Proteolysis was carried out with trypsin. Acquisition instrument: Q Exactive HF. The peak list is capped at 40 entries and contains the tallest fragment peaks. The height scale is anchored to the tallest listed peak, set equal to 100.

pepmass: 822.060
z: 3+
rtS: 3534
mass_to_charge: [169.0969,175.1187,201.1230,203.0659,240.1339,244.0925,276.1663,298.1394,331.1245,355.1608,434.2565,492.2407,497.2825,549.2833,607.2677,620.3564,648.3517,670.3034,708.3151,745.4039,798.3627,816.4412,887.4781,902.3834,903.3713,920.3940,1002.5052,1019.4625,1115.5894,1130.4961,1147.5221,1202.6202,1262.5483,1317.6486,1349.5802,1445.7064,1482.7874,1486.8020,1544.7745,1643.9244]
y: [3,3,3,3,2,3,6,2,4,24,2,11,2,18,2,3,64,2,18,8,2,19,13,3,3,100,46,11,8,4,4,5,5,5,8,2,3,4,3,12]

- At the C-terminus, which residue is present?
  That is arginine (R).

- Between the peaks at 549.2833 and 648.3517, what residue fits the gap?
  The residue mass of valine (V) is 99.0684, which matches the gap of 99.0684.

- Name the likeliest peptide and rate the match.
  1. [+304.2071]-EDVPAADLSDQVPDTDSETR 99%

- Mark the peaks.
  {"internal PA": 169.0969, "y1": 175.1187, "internal LS": 201.1230, "internal SD": 203.0659, "internal PAA": 240.1339, "internal DQ": 244.0925, "y2": 276.1663, "internal SDQ": 331.1245, "internal PAAD": 355.1608, "b1": 434.2565, "y4": 492.2407, "b2": 549.2833, "y5": 607.2677, "a3": 620.3564, "b3": 648.3517, "y6": 708.3151, "b4": 745.4039, "b5": 816.4412, "b6": 887.4781, "y8-H2O": 902.3834, "y8-NH3": 903.3713, "y8": 920.3940, "b7": 1002.5052, "y9": 1019.4625, "b8": 1115.5894, "y10-NH3": 1130.4961, "y10": 1147.5221, "b9": 1202.6202, "y11": 1262.5483, "b10": 1317.6486, "y12": 1349.5802, "b11": 1445.7064, "b12": 1544.7745}

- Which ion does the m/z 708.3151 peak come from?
  m/z 708.3151 is labelled y6, which refers to the last 6 residues (TDSETR), charge 1+.